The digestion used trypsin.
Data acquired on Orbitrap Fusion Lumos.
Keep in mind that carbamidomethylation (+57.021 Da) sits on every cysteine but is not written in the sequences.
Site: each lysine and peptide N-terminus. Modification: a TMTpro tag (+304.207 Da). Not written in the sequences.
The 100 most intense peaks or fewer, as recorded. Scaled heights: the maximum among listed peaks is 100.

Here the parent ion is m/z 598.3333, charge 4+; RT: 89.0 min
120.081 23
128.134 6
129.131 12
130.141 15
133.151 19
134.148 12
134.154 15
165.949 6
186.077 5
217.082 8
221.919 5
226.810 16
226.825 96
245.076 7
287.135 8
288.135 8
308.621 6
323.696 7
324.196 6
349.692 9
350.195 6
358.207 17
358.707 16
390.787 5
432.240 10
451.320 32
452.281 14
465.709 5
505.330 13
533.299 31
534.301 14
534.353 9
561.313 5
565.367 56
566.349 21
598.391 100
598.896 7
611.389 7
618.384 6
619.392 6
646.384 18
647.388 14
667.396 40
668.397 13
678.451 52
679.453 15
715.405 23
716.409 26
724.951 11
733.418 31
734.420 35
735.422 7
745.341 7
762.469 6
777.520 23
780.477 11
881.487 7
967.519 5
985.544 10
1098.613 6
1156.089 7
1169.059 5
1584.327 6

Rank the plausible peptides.
FLIVTDEATANMLTDK
ID confidence: almost certain

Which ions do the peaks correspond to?
immonium F = 120.081 | reporter ion = 128.134 | reporter ion = 129.131 | reporter ion = 130.141 | reporter ion = 133.151 | reporter ion = 134.148 | reporter ion = 134.154 | int(TAN) = 287.135 | y1 = 451.320 | b1 = 452.281 | b2 = 565.367 | y2 = 566.349 | y3 = 667.396 | y3 isotope = 668.397 | b3 = 678.451 | b3 isotope = 679.453 | y4-H2O = 762.469 | b4 = 777.520 | y4 = 780.477

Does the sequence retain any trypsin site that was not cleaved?
There are none.

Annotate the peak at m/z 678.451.
Identity of m/z 678.451: b3 - the first 3 residues (FLI), charge 1+.

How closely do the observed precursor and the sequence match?
Computed m/z 598.3338, giving -0.8 ppm error.

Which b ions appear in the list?
b1, b2, b3 and b4.